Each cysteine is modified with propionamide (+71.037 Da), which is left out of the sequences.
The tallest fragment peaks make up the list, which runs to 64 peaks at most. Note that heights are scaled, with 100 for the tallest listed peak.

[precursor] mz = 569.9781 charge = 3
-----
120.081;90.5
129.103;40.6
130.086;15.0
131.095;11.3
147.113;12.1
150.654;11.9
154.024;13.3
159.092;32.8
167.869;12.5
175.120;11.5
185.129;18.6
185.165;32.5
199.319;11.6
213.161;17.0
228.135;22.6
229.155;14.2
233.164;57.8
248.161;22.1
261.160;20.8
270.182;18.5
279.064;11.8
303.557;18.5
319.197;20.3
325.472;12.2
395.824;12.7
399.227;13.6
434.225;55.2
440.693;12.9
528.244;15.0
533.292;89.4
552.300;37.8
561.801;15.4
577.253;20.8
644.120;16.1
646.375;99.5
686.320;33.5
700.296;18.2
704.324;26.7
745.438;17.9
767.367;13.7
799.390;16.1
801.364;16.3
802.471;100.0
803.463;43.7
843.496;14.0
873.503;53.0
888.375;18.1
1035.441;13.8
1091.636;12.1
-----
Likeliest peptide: FLEGTSSIAGVLVDATK 99%
Modified residues: none
Theoretical neutral mass: 1706.9091 Da
Error: +2.0 ppm
Share of listed intensity explained: 63%
Cleavages seen: 10 of 16
Precursor neutral mass: 1706.912 Da
Peaks accounted for: Imm-F at 120.081, y(1)-H2O at 129.103, y(1)-NH3 at 130.086, y(1) at 147.113, internal IA at 185.129, internal VL-CO at 185.165, internal VL at 213.161, internal AGV at 228.135, a(2) at 233.164, y(2) at 248.161, b(2) at 261.160, internal GVL at 270.182, y(3) at 319.197, internal LVDA at 399.227, y(4) at 434.225, y(5) at 533.292, y(6) at 646.375, b(7)-H2O at 704.324, y(7) at 745.438, y(8) at 802.471, y(9) at 873.503

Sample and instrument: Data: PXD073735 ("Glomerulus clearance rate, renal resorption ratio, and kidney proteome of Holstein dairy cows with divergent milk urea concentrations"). The sample analysed here came from Bos taurus. The sample: strain: German Holstein; material: kidney cortex and medulla; medium: total mixed ration, 15% crude protein. Proteins were cut into peptides with trypsin. What were the spectra measured on? Q Exactive HF.